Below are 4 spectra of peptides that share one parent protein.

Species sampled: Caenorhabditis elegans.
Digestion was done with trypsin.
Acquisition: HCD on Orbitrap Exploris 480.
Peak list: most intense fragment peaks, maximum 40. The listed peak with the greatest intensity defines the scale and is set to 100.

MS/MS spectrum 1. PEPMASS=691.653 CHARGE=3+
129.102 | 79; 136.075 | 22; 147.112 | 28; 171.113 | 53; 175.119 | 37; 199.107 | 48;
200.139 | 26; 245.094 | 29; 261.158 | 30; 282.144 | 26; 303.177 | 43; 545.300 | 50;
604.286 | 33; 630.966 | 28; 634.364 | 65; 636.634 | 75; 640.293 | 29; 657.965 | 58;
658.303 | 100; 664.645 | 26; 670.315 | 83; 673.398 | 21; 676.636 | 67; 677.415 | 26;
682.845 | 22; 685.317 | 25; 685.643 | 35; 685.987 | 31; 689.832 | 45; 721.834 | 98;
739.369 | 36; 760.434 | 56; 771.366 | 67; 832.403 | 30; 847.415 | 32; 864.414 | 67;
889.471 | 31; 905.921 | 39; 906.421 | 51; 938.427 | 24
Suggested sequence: TPM[Oxidation]WVYNM[Oxidation]EESKLEQR (prob. 0.99)
Peak labels: 136.08 (Y immonium); 171.11 (a(2)); 175.12 (y(1)); 199.11 (b(2)); 282.14 (b(3)-CH4SO); 303.18 (y(2)); 545.30 (y(4)); 657.97 (y(15)^3); 658.30 (y(15)^3+i); 670.32 (precursor-CH4SO^3); 673.40 (y(5)); 685.64 (precursor-H2O^3); 689.83 (y(11)-CH4SO^2); 721.83 (y(11)^2); 739.37 (y(12)-CH4SO^2); 760.43 (y(6)); 771.37 (y(12)^2); 889.47 (y(7))

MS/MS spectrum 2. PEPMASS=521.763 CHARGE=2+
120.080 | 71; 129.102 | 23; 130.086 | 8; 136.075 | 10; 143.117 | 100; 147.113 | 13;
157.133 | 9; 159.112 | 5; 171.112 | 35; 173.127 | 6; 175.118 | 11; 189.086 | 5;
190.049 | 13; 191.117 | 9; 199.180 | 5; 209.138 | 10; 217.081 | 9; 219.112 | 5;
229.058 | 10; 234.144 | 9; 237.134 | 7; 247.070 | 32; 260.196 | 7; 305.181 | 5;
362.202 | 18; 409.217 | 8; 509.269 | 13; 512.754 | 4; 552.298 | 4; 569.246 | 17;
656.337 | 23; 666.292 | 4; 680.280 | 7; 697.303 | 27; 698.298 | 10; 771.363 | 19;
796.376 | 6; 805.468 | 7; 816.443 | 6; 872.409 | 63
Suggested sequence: AVTDFFGASK (prob. 0.99)
Peak labels: 120.08 (F immonium); 129.10 (y(1)-H2O); 130.09 (y(1)-NH3); 143.12 (a(2)); 147.11 (y(1)); 171.11 (b(2)); 189.09 (int TD-CO); 217.08 (int TD); 234.14 (y(2)); 305.18 (y(3)); 362.20 (y(4)); 509.27 (y(5)); 512.75 (precursor-H2O^2); 656.34 (y(6)); 771.36 (y(7)); 872.41 (y(8))

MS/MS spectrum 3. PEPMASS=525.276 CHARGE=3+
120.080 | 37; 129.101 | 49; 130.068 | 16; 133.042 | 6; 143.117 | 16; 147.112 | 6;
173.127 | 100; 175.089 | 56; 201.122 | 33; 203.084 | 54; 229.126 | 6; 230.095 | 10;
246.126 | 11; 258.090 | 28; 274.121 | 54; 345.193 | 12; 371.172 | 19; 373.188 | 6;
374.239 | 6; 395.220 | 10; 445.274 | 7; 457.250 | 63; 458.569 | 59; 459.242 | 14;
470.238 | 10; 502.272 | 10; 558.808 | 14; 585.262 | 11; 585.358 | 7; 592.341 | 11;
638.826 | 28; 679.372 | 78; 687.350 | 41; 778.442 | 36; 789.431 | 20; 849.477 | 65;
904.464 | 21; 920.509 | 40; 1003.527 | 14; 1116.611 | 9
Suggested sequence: SIPC[Carbamidomethyl]LVDGFKPGQR (prob. 0.99)
Peak labels: 120.08 (F immonium); 133.04 (C(cam) immonium); 173.13 (a(2)); 201.12 (b(2)); 229.13 (y(4)^2); 371.17 (int IPC[Carbamidomethyl]); 373.19 (int C[Carbamidomethyl]LV); 395.22 (y(7)^2); 457.25 (y(4)); 458.57 (y(12)^3); 470.24 (int PC[Carbamidomethyl]LV); 502.27 (y(9)^2); 558.81 (y(10)^2); 638.83 (y(11)^2); 687.35 (y(12)^2); 789.43 (y(7)); 904.46 (y(8)); 1003.53 (y(9)); 1116.61 (y(10))

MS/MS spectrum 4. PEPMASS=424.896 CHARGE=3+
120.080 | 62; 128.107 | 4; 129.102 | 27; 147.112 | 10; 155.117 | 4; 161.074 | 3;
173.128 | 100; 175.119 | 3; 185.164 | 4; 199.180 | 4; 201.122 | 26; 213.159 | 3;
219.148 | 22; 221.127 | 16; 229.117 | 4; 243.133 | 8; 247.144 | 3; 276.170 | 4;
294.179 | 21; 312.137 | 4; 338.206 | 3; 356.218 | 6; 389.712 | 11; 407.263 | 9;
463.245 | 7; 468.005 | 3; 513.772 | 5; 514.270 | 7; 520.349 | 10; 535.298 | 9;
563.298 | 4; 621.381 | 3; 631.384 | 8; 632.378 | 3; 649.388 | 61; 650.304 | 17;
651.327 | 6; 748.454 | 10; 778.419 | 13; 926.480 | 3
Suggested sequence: FVTFKDFVNR (prob. 0.99)
Peak labels: 120.08 (F immonium); 175.12 (y(1)); 219.15 (a(2)); 247.14 (b(2)); 389.71 (y(6)^2); 463.25 (y(7)^2); 513.77 (y(8)^2); 514.27 (y(8)^2+i); 535.30 (y(4)); 778.42 (y(6))

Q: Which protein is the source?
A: DNA topoisomerase 2 top-2 (top-2, Q23670).